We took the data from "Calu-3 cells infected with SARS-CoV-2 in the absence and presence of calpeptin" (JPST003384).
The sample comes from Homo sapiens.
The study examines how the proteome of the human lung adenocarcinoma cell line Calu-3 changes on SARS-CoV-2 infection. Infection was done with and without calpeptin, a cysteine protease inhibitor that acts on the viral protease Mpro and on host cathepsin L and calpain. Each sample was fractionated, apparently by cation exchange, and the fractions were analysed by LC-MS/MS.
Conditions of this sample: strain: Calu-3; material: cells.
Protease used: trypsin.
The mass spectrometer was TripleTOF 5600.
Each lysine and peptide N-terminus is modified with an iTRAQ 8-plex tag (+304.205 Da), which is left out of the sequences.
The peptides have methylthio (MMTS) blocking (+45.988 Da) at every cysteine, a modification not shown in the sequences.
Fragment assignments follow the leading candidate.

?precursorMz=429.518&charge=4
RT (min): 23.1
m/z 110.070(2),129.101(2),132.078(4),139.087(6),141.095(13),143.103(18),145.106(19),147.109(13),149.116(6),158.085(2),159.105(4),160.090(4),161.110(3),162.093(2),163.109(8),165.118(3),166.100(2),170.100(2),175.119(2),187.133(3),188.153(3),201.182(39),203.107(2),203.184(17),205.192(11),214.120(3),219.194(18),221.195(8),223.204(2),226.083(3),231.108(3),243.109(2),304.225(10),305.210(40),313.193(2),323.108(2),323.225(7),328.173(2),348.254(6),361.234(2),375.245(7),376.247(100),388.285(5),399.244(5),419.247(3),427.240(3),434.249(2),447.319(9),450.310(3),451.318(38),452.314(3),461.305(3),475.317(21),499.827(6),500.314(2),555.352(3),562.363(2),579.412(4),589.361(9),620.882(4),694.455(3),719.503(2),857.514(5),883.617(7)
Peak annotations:
451.32	y1
883.62	y2
499.83	y3++
620.88	y5++
376.25	b1
475.32	b2
589.36	b3
348.25	a1
447.32	a2
305.21	intact tag
Hits:
1. AVNQDKK 0.99
Mods: only the fixed ones
Molecular formula: C54[13C]21H131N20[15N]3O21
Calculated monoisotopic mass: 1714.0505 Da
Matched intensity: 43%
Cleavages seen: 6 of 6
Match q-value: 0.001
Stretches of unproven order: none